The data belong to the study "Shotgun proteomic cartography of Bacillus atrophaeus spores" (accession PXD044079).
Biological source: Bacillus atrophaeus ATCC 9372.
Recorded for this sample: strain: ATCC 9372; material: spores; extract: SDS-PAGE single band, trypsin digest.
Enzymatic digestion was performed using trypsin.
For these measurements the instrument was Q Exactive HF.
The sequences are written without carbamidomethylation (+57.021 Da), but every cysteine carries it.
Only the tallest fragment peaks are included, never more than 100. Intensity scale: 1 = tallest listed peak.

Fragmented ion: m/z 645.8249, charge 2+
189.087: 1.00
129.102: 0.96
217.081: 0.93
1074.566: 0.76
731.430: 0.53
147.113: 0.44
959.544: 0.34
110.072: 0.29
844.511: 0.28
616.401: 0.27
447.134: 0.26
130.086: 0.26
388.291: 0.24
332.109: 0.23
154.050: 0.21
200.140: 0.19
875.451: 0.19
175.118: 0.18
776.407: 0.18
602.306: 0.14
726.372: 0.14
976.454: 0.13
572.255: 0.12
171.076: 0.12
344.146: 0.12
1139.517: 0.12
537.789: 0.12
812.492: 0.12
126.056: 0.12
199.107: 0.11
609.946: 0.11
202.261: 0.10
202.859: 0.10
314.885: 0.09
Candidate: SEDDLDLDKIK (99%)
Matched intensity: 72% | Bonds covered: 8 of 10 | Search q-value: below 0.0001 | Organism: Bacillus atrophaeus | Stretches of unproven order: L7-D8, K9-I10
Annotation:
- 147.113: y1
- 388.291: y3
- 616.401: y5
- 731.430: y6
- 844.511: y7
- 959.544: y8
- 1074.566: y9
- 537.789: y9^2
- 602.306: y10^2
- 217.081: b2
- 332.109: b3
- 447.134: b4
- 129.102: y1-18
- 130.086: y1-17
- 189.087: a2
- 344.146: int DDL